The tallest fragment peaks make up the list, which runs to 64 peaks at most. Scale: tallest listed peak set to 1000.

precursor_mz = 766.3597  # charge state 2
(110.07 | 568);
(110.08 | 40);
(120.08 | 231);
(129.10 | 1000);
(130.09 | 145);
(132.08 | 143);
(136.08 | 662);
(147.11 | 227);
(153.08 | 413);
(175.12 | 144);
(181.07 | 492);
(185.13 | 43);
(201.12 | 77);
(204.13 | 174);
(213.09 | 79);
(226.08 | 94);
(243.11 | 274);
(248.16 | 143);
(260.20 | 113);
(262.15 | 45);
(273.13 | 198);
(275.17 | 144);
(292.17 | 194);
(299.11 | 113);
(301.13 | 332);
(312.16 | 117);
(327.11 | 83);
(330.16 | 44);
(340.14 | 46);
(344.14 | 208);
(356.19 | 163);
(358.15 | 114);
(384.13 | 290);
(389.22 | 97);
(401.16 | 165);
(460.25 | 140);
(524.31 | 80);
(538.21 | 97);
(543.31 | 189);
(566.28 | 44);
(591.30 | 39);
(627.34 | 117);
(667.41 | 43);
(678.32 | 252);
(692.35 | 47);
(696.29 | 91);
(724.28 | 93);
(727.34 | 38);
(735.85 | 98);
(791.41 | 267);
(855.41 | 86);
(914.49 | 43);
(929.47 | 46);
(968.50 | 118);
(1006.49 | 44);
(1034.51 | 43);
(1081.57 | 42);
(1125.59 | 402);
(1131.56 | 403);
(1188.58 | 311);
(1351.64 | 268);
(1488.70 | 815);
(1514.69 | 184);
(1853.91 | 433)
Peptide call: [Carbamyl]-HYGPGWLSMANAGK (0.90)
Modifications: carbamylation on the N-terminus | Chemical formula: C68H98N20O19S | Precursor error: +0.7 ppm | Bond coverage: 12 of 13 | Source protein: Peptidyl-prolyl cis-trans isomerase (NEMVEDRAFT_v1g215109, A7SNV4) | Position in protein: 124-137 | Neutral mass: 1530.705 Da | Order not fixed by the main ion series: G5-W6
Assigned peaks:
- imm. H, 110.07
- y_1-H2O, 129.10
- y_1-NH3, 130.09
- imm. Y, 136.08
- y_1, 147.11
- a_1, 153.08
- b_1, 181.07
- int(LS), 201.12
- y_2, 204.13
- int(NAG), 243.11
- y_3, 275.17
- b_2, 344.14
- y_4, 389.22
- b_3, 401.16
- y_5, 460.25
- y_11²⁺, 566.28
- y_6, 591.30
- y_7, 678.32
- y_8, 791.41
- y_10, 1034.51
- y_11, 1131.56
- y_12, 1188.58
- y_13, 1351.64

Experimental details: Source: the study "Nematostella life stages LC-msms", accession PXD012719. In terms of species, the sample is from Nematostella vectensis. The proteins underwent trypsin digestion. Instrument for these spectra: Q Exactive. Processing: isotope clusters collapsed and converted to charge 1; other peaks left as measured.